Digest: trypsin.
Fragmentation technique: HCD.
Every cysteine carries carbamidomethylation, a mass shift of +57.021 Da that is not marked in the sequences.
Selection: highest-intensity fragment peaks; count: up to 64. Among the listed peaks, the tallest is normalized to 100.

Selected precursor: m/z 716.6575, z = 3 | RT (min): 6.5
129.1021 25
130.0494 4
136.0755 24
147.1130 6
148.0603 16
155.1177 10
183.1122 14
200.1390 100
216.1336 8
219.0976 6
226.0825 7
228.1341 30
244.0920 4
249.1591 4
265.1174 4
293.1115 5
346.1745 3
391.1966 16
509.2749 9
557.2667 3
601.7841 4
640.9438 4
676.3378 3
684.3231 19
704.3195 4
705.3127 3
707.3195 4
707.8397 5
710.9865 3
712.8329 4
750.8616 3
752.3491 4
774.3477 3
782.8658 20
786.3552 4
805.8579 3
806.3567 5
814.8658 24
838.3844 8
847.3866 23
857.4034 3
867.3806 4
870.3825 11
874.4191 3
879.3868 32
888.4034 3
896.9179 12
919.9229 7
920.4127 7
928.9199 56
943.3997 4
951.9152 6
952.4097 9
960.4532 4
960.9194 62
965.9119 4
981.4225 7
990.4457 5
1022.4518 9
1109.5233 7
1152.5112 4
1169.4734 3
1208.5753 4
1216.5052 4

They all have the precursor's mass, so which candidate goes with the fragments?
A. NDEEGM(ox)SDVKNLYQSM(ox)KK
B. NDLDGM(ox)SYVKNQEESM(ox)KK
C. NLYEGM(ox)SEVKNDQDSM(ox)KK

Answer: C

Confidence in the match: 99%
Peak assignments: y1+ 147.1130, y4+ 509.2749, y7+ 867.3806, y8+ 981.4225, y9+ 1109.5233, y12++ 712.8329, y13++ 786.3552, y14++ 814.8658, y15++ 879.3868, y16++ 960.9194, y16+++ 640.9438, b2+ 228.1341, b3+ 391.1966, y1-H2O+ 129.1021, y12-NH3++ 704.3195, y14-CH4SO++ 782.8658, y14-H2O++ 805.8579, y14-NH3++ 806.3567, y15-CH4SO++ 847.3866, y15-H2O++ 870.3825, y16-CH4SO++ 928.9199, y16-H2O++ 951.9152, y16-NH3++ 952.4097, a2+ 200.1390, precursor-NH3+++ 710.9865, int(DQ) 244.0920, int(YE-CO) 265.1174, int(YE) 293.1115, Imm-Y 136.0755